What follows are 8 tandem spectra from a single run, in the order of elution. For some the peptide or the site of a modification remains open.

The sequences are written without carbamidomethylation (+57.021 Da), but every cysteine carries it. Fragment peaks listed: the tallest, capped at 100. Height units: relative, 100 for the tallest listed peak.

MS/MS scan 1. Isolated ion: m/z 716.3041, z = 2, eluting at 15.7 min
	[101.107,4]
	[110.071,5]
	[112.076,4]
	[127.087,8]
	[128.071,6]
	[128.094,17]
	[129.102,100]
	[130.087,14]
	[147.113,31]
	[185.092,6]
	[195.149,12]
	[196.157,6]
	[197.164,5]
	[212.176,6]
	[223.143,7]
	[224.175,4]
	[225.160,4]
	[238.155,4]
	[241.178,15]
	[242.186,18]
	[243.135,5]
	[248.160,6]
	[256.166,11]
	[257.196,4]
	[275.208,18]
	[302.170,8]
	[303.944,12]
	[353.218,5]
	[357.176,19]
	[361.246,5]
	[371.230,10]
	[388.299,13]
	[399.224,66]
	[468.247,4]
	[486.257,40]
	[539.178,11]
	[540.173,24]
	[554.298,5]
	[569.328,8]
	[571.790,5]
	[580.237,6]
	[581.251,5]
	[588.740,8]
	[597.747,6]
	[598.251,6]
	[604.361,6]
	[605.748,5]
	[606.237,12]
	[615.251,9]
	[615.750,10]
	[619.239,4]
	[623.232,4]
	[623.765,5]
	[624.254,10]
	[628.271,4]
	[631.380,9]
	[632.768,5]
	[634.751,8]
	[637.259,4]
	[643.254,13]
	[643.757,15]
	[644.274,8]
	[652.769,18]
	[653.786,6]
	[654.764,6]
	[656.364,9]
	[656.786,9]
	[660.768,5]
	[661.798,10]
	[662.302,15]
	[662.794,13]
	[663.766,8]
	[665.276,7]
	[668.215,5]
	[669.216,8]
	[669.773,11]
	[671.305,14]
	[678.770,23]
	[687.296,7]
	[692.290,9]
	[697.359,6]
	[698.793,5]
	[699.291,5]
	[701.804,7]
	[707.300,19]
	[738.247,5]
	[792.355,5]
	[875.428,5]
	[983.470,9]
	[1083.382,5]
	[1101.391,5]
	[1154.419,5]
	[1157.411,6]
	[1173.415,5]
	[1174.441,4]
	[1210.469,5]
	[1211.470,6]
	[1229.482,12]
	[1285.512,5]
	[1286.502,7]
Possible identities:
* KLEDECSELKK with an iron(III) ion in place of three protons (+52.911 Da); the site is not settled [strong, 90%]
Precursor neutral mass: 1430.594 Da
What each peak is: 147.113 [y1]; 275.208 [y2]; 388.299 [y3]; 604.361 [y5]; 242.186 [b2]; 371.230 [b3]; 486.257 [b4]; 668.215 [b5]; 1157.411 [b9]; 1285.512 [b10]; 643.254 [b10 2+]; 129.102 [y1-H2O]; 130.087 [y1-NH3]; 257.196 [y2-H2O]; 1173.415 [y9-NH3]; 1286.502 [y10-NH3]; 224.175 [b2-H2O]; 225.160 [b2-NH3]; 353.218 [b3-H2O]; 468.247 [b4-H2O]; 101.107 [a1]; 707.300 [precursor-H2O 2+]; 643.757 [b10 2+ M+1]

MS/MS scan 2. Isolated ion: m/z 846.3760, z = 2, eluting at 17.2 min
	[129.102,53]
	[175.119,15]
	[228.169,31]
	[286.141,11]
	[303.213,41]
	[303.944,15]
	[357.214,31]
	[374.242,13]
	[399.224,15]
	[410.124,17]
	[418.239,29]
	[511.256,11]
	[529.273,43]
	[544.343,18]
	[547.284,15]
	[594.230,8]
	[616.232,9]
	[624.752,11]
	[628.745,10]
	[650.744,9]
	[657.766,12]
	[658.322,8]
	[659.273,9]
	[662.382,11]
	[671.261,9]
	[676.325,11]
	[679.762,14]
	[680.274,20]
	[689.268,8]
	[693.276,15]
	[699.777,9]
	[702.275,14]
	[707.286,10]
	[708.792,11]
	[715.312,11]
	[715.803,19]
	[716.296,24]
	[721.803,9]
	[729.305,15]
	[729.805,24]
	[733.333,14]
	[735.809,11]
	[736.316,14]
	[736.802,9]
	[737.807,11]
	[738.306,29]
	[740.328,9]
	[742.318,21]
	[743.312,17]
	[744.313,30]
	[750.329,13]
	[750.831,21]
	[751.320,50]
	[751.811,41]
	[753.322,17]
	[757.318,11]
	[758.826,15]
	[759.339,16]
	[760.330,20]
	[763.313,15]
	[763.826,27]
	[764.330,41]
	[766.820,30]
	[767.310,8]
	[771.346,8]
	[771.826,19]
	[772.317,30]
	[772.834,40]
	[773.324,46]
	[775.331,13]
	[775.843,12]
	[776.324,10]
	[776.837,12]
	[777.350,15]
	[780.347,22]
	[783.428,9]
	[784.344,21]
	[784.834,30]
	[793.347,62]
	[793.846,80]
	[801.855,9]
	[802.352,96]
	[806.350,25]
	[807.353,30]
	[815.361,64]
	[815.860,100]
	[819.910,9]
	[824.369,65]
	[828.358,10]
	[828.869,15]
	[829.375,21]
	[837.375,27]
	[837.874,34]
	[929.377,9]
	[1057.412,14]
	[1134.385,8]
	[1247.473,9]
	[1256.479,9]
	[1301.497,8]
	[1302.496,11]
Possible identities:
* VKELTYQTEEDRK, carrying an iron(III) ion in place of three protons (+52.911 Da) at an undetermined site [weak, 50%]
Precursor neutral mass: 1690.737 Da
What each peak is: 303.213 [y2]; 418.239 [y3]; 547.284 [y4]; 676.325 [y5]; 228.169 [b2]; 410.124 [b3]; 773.324 [b12 2+]; 129.102 [y1-H2O]; 529.273 [y4-H2O]; 658.322 [y5-H2O]; 628.745 [b10-H2O 2+]; 837.375 [precursor-H2O 2+]; 837.874 [precursor-NH3 2+]

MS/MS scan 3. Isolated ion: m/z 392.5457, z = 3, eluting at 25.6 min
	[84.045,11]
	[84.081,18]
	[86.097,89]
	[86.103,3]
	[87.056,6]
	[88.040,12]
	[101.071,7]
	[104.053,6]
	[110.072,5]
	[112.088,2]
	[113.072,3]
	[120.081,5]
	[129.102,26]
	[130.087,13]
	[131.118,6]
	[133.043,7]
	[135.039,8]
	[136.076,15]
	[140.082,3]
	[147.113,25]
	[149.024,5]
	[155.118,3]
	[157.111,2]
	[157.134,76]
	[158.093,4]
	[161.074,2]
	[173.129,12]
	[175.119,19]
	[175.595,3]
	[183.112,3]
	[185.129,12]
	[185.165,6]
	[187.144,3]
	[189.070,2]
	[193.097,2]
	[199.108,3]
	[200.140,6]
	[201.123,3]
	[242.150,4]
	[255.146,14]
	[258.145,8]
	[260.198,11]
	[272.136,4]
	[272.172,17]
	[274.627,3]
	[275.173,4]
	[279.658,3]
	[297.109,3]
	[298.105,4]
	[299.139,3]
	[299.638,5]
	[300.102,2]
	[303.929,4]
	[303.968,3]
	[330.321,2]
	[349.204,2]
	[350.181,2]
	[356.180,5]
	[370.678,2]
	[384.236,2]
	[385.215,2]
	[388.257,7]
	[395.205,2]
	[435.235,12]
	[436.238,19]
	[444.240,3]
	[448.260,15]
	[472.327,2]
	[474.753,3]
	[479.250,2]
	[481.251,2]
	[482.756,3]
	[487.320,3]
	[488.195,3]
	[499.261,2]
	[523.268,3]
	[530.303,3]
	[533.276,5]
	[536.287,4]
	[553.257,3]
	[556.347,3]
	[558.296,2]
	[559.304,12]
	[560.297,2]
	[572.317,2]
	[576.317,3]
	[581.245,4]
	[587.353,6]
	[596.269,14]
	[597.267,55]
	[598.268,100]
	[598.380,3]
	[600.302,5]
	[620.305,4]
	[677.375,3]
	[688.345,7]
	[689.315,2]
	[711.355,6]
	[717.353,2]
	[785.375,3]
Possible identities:
* NLRN[Deamidated]TQGMLK [strong, 85%]
* N[Deamidated]LRNTQGMLK [very weak, 5%]
The peaks do not settle the modification site.
Taxon: Mus musculus
Precursor neutral mass: 1174.615 Da
What each peak is (first sequence): 147.113 [y1]; 260.198 [y2]; 448.260 [y4]; 576.317 [y5]; 677.375 [y6]; 474.753 [y8 2+]; 384.236 [b3]; 499.261 [b4]; 600.302 [b5]; 785.375 [b7]; 129.102 [y1-H2O]; 130.087 [y1-NH3]; 481.251 [b4-H2O]; 711.355 [b6-NH3]; 356.180 [b6-NH3 2+]; 87.056 [a1]; 200.140 [a2]; 572.317 [a5]; 84.045 [Q-NH3 immonium]; 84.081 [K-NH3 immonium]; 86.097 [L/I immonium]; 101.071 [Q immonium]; 104.053 [M immonium]; 112.088 [R-NH3 immonium]

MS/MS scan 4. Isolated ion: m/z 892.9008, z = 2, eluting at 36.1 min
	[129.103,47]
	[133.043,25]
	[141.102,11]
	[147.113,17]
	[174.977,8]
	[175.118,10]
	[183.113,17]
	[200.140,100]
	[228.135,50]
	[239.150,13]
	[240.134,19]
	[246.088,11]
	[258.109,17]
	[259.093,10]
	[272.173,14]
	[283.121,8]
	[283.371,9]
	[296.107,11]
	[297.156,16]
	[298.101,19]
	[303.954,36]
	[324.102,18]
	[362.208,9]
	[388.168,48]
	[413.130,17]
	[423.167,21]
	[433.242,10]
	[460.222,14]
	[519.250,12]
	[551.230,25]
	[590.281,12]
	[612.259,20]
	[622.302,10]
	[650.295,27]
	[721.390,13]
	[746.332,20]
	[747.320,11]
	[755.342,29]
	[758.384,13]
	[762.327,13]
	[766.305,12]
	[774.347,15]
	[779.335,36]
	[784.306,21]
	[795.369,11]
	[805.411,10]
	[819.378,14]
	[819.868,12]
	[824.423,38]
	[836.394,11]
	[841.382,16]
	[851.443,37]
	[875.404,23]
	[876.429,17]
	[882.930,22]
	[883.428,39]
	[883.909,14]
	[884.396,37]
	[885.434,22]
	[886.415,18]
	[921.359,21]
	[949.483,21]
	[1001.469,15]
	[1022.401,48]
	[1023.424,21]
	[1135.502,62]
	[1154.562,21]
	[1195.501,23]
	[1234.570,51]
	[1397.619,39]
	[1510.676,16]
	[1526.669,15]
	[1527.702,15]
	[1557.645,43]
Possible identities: unassigned
Precursor neutral mass: 1783.787 Da

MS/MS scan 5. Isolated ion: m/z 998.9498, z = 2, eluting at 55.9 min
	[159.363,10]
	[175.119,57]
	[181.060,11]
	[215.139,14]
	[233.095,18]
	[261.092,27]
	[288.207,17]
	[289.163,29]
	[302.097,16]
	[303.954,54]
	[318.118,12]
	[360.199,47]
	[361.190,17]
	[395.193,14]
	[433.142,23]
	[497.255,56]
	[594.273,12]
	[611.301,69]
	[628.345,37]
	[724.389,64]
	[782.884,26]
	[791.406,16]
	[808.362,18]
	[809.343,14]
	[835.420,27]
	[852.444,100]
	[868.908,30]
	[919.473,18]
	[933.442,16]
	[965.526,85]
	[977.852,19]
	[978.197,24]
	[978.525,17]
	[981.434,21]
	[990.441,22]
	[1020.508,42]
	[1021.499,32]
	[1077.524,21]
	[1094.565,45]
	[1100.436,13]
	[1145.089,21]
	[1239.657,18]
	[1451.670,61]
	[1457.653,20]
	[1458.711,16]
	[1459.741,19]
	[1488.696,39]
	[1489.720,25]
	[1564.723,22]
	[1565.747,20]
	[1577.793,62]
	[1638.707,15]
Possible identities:
* MEGDLN[Ammonia-loss]EMEIQLNHANR [moderate, 70%]
Precursor neutral mass: 1995.885 Da
What each peak is: 175.119 [y1]; 289.163 [y2]; 360.199 [y3]; 497.255 [y4]; 611.301 [y5]; 724.389 [y6]; 852.444 [y7]; 965.526 [y8]; 1094.565 [y9]; 1451.670 [y12]; 1564.723 [y13]; 782.884 [y13 2+]; 868.908 [y15 2+]; 933.442 [y16 2+]; 261.092 [b2]; 318.118 [b3]; 433.142 [b4]; 594.273 [y5-NH3]; 835.420 [y7-NH3]; 1077.524 [y9-NH3]; 233.095 [a2]; 990.441 [precursor-NH3 2+]; 302.097 [EGD internal]

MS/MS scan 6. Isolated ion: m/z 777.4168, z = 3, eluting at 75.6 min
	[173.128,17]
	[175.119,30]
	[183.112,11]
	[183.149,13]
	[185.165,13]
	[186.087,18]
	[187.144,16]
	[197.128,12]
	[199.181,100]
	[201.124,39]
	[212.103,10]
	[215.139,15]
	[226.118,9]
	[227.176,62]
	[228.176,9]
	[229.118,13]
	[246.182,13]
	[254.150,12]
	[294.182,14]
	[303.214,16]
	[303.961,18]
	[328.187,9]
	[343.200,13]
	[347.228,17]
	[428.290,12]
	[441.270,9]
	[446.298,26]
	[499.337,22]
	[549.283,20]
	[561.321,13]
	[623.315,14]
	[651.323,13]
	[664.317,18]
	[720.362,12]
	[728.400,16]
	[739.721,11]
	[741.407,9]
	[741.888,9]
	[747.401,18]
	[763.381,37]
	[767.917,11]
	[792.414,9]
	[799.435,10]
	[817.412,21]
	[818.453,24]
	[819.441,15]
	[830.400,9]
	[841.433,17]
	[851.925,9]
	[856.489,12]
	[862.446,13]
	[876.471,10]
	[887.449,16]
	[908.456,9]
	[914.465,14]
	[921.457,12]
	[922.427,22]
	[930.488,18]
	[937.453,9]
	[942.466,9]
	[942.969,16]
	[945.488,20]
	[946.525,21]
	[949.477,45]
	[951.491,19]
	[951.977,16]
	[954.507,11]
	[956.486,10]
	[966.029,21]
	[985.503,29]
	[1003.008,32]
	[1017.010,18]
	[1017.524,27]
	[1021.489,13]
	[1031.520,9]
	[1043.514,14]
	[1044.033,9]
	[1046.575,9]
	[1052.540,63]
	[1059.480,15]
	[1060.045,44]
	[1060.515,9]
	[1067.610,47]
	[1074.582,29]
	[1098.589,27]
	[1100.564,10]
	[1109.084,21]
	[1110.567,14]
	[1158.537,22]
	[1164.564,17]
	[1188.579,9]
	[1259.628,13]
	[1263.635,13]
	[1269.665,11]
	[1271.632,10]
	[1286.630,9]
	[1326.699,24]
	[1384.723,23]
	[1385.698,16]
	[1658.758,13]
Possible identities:
* ILVDLERLDW[Oxidation]DKAWDVTVK [strong, 90%]
Taxon: Mus musculus
Precursor neutral mass: 2329.229 Da
What each peak is: 246.182 [y2]; 347.228 [y3]; 446.298 [y4]; 561.321 [y5]; 747.401 [y6]; 818.453 [y7]; 946.525 [y8]; 1263.635 [y10]; 945.488 [y15 2+]; 1003.008 [y16 2+]; 1052.540 [y17 2+]; 1109.084 [y18 2+]; 739.721 [y18 3+]; 227.176 [b2]; 441.270 [b4]; 1067.610 [b9]; 1269.665 [b10]; 1384.723 [b11]; 792.414 [b13 2+]; 942.969 [b15 2+]; 428.290 [y4-H2O]; 215.139 [y4-NH3 2+]; 623.315 [y10-H2O 2+]; 1043.514 [y17-H2O 2+]; 1044.033 [y17-NH3 2+]; 1100.564 [y18-NH3 2+]; 876.471 [b14-H2O 2+]; 199.181 [a2]; 328.187 [LVD internal]

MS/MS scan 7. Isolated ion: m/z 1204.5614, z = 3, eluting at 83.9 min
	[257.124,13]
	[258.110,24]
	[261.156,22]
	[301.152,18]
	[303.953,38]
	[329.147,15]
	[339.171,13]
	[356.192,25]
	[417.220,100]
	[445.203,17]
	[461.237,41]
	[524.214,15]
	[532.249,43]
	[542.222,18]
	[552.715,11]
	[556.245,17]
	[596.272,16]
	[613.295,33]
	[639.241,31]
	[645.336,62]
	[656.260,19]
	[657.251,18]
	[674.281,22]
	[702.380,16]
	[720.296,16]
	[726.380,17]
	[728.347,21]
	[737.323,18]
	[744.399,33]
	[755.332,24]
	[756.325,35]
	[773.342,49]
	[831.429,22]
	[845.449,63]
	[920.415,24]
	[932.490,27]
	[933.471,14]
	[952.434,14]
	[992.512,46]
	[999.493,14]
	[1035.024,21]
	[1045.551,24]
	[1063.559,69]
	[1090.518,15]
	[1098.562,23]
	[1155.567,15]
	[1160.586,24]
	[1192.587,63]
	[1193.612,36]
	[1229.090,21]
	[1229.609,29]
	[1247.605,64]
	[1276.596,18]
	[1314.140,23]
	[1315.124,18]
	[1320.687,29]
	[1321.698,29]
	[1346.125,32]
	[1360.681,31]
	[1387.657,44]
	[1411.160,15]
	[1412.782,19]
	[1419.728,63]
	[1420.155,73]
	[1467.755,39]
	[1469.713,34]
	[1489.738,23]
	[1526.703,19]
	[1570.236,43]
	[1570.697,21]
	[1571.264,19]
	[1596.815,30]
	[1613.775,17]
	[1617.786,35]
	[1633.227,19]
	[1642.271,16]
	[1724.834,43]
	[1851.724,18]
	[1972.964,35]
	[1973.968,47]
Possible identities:
* AGAEGSSNVFSM[Oxidation]FDQTQ[Deamidated]IQEFKEAFTVIDQNR [very weak, 35%]
* AGAEGSSNVFSM[Oxidation]FDQ[Deamidated]TQIQEFKEAFTVIDQNR [very weak, 30%]
* AGAEGSSNVFSM[Oxidation]FDQTQIQ[Deamidated]EFKEAFTVIDQNR [very weak, 30%]
The peaks do not settle the modification site.
Taxon: Mus musculus
Precursor neutral mass: 3610.662 Da
What each peak is (first sequence): 417.220 [y3]; 532.249 [y4]; 645.336 [y5]; 744.399 [y6]; 845.449 [y7]; 992.512 [y8]; 1063.559 [y9]; 1192.587 [y10]; 1320.687 [y11]; 1467.755 [y12]; 1596.815 [y13]; 1724.834 [y14]; 1098.562 [y18 2+]; 1229.609 [y20 2+]; 1420.155 [y23 2+]; 1469.713 [y24 2+]; 1526.703 [y25 2+]; 1570.236 [y26 2+]; 1613.775 [y27 2+]; 1642.271 [y28 2+]; 329.147 [b4]; 674.281 [b8]; 773.342 [b9]; 920.415 [b10]; 258.110 [y4-NH3 2+]; 726.380 [y6-H2O]; 1045.551 [y9-H2O]; 1411.160 [y23-H2O 2+]; 1633.227 [y28-H2O 2+]; 542.222 [b7-H2O]; 656.260 [b8-H2O]; 657.251 [b8-NH3]; 755.332 [b9-H2O]; 756.325 [b9-NH3]; 301.152 [a4]; 1321.698 [y11 M+1]

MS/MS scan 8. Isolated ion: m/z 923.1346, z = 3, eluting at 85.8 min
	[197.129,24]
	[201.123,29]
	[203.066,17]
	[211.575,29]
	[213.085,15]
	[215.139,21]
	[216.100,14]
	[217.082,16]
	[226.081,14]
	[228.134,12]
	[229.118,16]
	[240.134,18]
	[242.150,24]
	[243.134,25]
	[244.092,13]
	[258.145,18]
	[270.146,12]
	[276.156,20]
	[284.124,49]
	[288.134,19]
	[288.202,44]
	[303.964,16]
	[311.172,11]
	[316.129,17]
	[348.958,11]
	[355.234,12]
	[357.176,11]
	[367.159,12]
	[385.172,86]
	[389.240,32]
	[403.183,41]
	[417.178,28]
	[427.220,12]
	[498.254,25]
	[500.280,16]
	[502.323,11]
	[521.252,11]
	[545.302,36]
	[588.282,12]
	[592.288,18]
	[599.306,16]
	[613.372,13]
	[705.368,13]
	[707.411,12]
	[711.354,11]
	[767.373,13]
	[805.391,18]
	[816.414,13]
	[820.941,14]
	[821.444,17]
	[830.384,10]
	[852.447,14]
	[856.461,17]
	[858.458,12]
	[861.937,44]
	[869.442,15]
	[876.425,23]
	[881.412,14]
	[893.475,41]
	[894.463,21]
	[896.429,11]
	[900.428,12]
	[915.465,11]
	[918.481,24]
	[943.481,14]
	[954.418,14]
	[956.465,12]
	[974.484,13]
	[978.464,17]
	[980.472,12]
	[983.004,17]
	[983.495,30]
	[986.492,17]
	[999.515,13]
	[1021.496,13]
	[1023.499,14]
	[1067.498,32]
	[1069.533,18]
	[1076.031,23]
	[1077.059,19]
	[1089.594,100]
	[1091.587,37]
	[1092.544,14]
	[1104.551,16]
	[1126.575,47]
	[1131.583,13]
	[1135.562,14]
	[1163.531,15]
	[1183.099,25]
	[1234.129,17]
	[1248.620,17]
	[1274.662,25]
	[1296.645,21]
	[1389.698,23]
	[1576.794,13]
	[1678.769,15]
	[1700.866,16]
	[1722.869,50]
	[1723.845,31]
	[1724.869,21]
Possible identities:
* DSVTITWEIPTIDGGAPVNNYIIEK plus a sodium ion in place of a proton (+21.982 Da), site not determined [strong, 90%]
Taxon: Mus musculus
Precursor neutral mass: 2766.382 Da
What each peak is: 276.156 [y2]; 389.240 [y3]; 502.323 [y4]; 893.475 [y7]; 1089.594 [y9]; 545.302 [y9 2+]; 1274.662 [y12]; 1389.698 [y13]; 1700.866 [y16]; 983.004 [y18 2+]; 1076.031 [y19 2+]; 1126.575 [y20 2+]; 1183.099 [y21 2+]; 203.066 [b2]; 403.183 [b4]; 954.418 [b8]; 1067.498 [b9]; 1678.769 [b16]; 258.145 [y2-H2O]; 974.484 [y18-NH3 2+]; 284.124 [b3-H2O]; 385.172 [b4-H2O]; 498.254 [b5-H2O]; 599.306 [b6-H2O]; 311.172 [PVN internal]; 427.220 [PTID internal]; 588.282 [PVNNY internal]

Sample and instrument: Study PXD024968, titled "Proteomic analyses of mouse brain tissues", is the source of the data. Taxon: Mus musculus. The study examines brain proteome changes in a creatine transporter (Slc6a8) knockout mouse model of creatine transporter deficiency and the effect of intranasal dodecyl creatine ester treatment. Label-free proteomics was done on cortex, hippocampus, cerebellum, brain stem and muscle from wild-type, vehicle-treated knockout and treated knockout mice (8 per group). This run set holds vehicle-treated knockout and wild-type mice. Peptides were generated by digestion with trypsin. Mass spectrometer Q Exactive HF, fragmentation HCD.